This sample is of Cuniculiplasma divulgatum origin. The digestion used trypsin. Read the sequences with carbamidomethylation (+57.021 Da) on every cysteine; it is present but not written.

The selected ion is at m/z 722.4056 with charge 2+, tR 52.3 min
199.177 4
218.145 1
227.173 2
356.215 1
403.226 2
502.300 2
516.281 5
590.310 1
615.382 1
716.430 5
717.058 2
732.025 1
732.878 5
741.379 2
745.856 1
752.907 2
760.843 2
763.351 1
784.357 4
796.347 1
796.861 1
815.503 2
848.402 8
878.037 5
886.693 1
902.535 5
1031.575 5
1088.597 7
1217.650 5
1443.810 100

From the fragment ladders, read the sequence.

The neutral mass of the precursor (m/z 722.4056, 2+) is 1442.797 Da.

Beginning at water plus a proton (19.018), read the y ions from the C-terminus:
y? 403.226: +384.208 = a stretch of undetermined residues
y? 502.300: +99.074 = V
y? 615.382: +113.082 = L/I
y? 716.430: +101.048 = T
y? 815.503: +99.073 = V
y? 902.535: +87.032 = S
y? 1031.575: +129.040 = E
y? 1088.597: +57.022 = G
y? 1217.650: +129.053 = E
Going from the last y ion to the whole peptide (MH+): 226.15 = maybe L/I + L/I

Reading the b ions from the N-terminus, with a proton (1.007) as the start:
b2 227.173: +226.166 = maybe L/I + L/I
b3 356.215: +129.042 = E

Reading, N- to C-terminus: <gap 226.166>EGESVTLV<gap 384.208> (unresolved stretches are given as masses). Any L could be I.

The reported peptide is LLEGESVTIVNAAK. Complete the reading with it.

226.166 = LL (calculated 226.168)
384.208 = NAAK (calculated 384.212)
Peptide mass: 1442.798 Da (calculated).

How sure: 0.99
Fragment ions:
199.18 → a2
227.17 → b2
356.22 → b3
403.23 → y4
502.30 → y5
516.28 → y10++
615.38 → y6
716.43 → y7
815.50 → y8
902.54 → y9
1031.58 → y10
1088.60 → y11
1217.65 → y12
1443.81 → precursor